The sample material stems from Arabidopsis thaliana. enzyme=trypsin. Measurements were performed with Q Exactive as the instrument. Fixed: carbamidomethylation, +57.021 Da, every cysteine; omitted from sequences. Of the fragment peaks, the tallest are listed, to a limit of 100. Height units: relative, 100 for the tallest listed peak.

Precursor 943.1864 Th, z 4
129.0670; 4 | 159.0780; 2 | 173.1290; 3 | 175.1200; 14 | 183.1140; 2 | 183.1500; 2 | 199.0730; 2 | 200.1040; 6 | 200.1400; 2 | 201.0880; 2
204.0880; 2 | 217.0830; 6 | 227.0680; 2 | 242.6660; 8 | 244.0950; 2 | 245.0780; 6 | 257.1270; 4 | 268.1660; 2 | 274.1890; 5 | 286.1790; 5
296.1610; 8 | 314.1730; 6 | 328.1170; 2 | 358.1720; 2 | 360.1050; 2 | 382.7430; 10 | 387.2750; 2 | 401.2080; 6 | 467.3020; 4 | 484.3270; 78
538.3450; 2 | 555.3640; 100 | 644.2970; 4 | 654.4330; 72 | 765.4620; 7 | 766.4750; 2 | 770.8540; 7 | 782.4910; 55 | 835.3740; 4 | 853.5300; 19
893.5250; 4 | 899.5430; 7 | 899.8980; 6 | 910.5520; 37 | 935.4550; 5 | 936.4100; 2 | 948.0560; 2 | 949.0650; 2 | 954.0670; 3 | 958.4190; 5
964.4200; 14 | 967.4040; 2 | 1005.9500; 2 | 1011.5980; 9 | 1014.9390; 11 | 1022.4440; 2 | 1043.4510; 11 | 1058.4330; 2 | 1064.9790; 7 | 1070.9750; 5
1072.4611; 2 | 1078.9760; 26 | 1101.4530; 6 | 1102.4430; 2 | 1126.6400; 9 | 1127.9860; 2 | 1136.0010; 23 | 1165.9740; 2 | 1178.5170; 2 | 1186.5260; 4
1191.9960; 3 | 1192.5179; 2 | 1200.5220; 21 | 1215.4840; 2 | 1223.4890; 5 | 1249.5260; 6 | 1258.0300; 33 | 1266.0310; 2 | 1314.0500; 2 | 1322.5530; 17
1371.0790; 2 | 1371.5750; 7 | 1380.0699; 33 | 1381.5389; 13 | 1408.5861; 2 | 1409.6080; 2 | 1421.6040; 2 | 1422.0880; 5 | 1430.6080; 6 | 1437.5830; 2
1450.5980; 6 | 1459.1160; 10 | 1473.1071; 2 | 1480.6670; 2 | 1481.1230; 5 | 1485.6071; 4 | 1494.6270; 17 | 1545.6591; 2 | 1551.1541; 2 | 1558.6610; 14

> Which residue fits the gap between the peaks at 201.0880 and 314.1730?
The distance between the peaks is 113.0850, which fits the residue mass of leucine or isoleucine (L/I), 113.0841.

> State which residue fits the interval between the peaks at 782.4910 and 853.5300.
The difference is 71.0390, which corresponds to alanine (A), residue mass 71.0371.

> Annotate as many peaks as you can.
555.3640: y_5 | 484.3270: y_4 | 654.4330: y_6 | 782.4910: y_7 | 910.5520: y_9 | 1258.0300: b_22^2+ | 1380.0699: b_24^2+ | 1078.9760: b_19^2+ | 1136.0010: b_20^2+ | 1200.5220: b_21^2+ | 853.5300: y_8 | 1322.5530: b_23^2+ | 1494.6270: b_27^2+ | 964.4200: b_16^2+ | 175.1200: y_1 | 1558.6610: b_28^2+ | 1014.9390: b_17^2+ | 1043.4510: b_18^2+ | 1459.1160: b_26^2+ | 1011.5980: y_10 | 1126.6400: y_11 | 242.6660: y_4^2+ | 296.1610: b_3-H2O | 765.4620: y_7-NH3 | 770.8540: b_13^2+ | 1371.5750: b_24-NH3^2+ | 899.8980: b_15^2+ | 314.1730: b_3 | 1450.5980: b_26-NH3^2+ | 1430.6080: b_25^2+ | 245.0780: int(DE) | 217.0830: int(DT) | 200.1040: int(AQ) | 1249.5260: b_22-NH3^2+ | 401.2080: b_4 | 286.1790: a_3 | 1422.0880: b_25-NH3^2+ | 274.1890: y_2 | 467.3020: y_4-NH3 | 835.3740: b_14^2+ | 129.0670: int(GA) | 1485.6071: b_27-H2O^2+ | 644.2970: b_6 | 893.5250: y_9-NH3 | 257.1270: int(GAQ) | 1191.9960: b_21-NH3^2+ | 954.0670: b_25^3+ | 159.0780: int(TG) | 1314.0500: b_23-NH3^2+ | 244.0950: int(NE) | 387.2750: y_3 | 358.1720: int(TGAQ) | 360.1050: int(DED) | 1072.4611: b_29^3+ | 227.0680: int(DE-H2O) | 199.0730: int(DT-H2O) | 268.1660: int(VAP) | 1371.0790: b_24-H2O^2+ | 201.0880: b_2 | 1005.9500: b_17-H2O^2+ | 538.3450: y_5-NH3 | 1421.6040: b_25-H2O^2+

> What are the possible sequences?
(ac)-ASISNEPERENRDEEETGANEDEDTGAQVAPIVR
Confidence: firm